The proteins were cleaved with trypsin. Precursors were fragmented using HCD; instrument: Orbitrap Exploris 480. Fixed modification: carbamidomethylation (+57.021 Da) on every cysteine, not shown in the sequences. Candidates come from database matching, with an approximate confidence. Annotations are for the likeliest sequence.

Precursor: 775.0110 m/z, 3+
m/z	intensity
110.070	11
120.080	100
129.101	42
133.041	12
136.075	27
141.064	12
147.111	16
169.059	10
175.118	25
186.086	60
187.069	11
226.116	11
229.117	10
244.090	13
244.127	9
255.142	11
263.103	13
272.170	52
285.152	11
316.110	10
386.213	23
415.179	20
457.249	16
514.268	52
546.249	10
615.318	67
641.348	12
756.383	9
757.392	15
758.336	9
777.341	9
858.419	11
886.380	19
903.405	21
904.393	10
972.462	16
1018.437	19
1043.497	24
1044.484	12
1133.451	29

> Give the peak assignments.
175.118  y1
272.170  y2
386.213  y3
457.249  y4
514.268  y5
615.318  y6
903.405  y8
1018.437  y9
1133.451  y10
186.086  b2
285.152  b3
972.462  b9
1043.497  b10
255.142  y2-NH3
886.380  y8-NH3
169.059  b2-NH3
187.069  internal-DA
244.090  internal-DQ
244.127  internal-DK
263.103  internal-FD
316.110  internal-EDA
120.080  immonium F
133.041  immonium C(cam)

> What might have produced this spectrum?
{"ANVDKLSEDAFDDQCTGANPR": "confident, 99%"}

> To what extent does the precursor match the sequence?
-3.0 ppm, based on a calculated m/z of 775.0134.